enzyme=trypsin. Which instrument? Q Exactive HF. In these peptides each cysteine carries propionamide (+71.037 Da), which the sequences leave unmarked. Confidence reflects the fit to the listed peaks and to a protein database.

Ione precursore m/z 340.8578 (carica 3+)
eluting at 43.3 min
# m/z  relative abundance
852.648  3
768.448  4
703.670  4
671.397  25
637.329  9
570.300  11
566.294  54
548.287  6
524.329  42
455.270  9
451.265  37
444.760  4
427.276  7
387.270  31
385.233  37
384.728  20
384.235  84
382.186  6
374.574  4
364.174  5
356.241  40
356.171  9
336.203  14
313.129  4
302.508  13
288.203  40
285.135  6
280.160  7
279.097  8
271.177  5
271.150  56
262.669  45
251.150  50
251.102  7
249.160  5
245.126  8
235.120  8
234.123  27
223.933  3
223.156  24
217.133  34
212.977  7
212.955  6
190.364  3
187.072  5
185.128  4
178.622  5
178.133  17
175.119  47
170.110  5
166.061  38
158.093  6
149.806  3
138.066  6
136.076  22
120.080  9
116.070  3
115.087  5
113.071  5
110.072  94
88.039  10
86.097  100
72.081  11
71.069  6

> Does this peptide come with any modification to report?
None to report.

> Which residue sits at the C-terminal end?
R, arginine.

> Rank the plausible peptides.
RNLADYLR
How sure: 99%

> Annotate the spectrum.
86.097 L/I immonium; 384.235 b_3; 271.150 b_2; 566.294 y_4; 175.119 y_1; 288.203 y_2; 356.241 a_3; 451.265 y_3; 136.076 Y immonium; 570.300 b_5; 88.039 D immonium; 455.270 b_4; 637.329 y_5; 279.097 internal DY; 251.102 internal DY-CO; 427.276 a_4; 158.093 y_1-NH3; 548.287 y_4-H2O; 271.177 y_2-NH3; 187.072 internal AD; 185.128 internal LA
Probable second peptide in the scan: LHPFHVIR (3+), giving 251.150 b_2; 387.270 y_3; 524.329 y_4; 671.397 y_5; 768.448 y_6